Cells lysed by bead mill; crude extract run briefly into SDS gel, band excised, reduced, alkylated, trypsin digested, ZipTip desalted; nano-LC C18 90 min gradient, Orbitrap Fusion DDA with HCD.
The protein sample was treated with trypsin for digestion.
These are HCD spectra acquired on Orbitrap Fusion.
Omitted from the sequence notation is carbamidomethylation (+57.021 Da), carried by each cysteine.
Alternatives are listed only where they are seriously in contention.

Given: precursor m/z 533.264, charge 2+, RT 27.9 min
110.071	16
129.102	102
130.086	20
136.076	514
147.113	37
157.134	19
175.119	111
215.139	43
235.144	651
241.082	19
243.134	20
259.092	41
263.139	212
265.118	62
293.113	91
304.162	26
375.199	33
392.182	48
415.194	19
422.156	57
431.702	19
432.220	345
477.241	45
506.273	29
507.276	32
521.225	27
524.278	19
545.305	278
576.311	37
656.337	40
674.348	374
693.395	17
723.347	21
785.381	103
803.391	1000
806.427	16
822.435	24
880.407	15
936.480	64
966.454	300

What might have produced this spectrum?
VYEELGAER
ID confidence: 99%

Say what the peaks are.
Imm-Y: 136.08
y1: 175.12
int EL-CO: 215.14
a2: 235.14
int EE-H2O: 241.08
int EL: 243.13
int EE: 259.09
b2: 263.14
int YE-CO: 265.12
int YE: 293.11
y2: 304.16
y3: 375.20
b3: 392.18
y4-NH3: 415.19
int YEE: 422.16
y4: 432.22
b4: 521.23
y5: 545.31
y6-H2O: 656.34
y6: 674.35
y7-H2O: 785.38
y7: 803.39
y8: 966.45

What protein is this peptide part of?
4-hydroxythreonine-4-phosphate dehydrogenase (pdxA, A0AA86ALY5, Sulfurospirillum multivorans), residues 170 to 178.

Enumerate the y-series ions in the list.
y1, y2, y3, y4, y5, y6, y7 and y8.

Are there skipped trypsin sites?
Count: 0.

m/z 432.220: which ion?
The ion at m/z 432.220 is y4, corresponding to the last 4 residues (GAER), charge 1+.